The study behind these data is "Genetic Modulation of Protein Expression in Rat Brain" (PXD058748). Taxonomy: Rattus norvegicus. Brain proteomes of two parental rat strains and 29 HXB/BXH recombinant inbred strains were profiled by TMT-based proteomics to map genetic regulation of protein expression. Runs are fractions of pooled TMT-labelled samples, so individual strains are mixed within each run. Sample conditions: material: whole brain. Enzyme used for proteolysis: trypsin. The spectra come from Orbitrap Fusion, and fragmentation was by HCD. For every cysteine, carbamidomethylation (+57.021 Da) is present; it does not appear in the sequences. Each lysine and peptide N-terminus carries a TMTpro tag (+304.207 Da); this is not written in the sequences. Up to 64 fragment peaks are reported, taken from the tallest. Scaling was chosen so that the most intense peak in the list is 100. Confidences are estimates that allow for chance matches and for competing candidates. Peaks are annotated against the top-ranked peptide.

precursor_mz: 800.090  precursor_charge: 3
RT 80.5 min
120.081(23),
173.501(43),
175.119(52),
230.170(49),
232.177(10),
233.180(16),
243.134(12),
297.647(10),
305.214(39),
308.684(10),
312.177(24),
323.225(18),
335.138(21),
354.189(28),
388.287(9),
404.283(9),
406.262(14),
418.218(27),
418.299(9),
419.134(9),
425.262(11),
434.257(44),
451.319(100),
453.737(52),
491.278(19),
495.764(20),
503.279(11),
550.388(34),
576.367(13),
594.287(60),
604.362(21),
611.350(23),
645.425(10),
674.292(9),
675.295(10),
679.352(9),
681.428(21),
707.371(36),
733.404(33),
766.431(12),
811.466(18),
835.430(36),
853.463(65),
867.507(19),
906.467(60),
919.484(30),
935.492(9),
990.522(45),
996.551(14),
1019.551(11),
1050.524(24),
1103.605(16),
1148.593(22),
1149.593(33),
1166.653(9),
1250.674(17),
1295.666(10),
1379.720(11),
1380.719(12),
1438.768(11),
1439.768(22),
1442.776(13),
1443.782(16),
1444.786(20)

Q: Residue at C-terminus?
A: Arginine, R.

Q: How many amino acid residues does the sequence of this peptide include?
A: Number of residues: 17.

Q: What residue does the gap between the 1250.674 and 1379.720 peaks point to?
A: The residue matching the gap of 129.046 is glutamate (E), residue mass 129.043.

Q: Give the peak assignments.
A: 175.119 (y1), 312.177 (y2), 425.262 (y3), 766.431 (y6), 853.463 (y7), 990.522 (y8), 495.764 (y8^2), 1103.605 (y9), 1250.674 (y10), 1379.720 (y11), 434.257 (b1), 594.287 (b2), 707.371 (b3), 835.430 (b4), 906.467 (b5), 1019.551 (b6), 1148.593 (b7), 1295.666 (b8), 406.262 (a1), 120.081 (imm. F), 305.214 (tag ion), 1380.719 (y11 isotope)

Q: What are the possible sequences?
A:
1) ECLQALEFLHSNQVIHR (almost certain, 99%)

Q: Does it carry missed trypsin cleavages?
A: There are none.

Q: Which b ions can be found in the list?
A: b1, b2, b3, b4, b5, b6, b7 and b8.

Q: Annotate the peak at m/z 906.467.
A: Peak at m/z 906.467, assigned b5: the first 5 residues (ECLQA), charge 1+.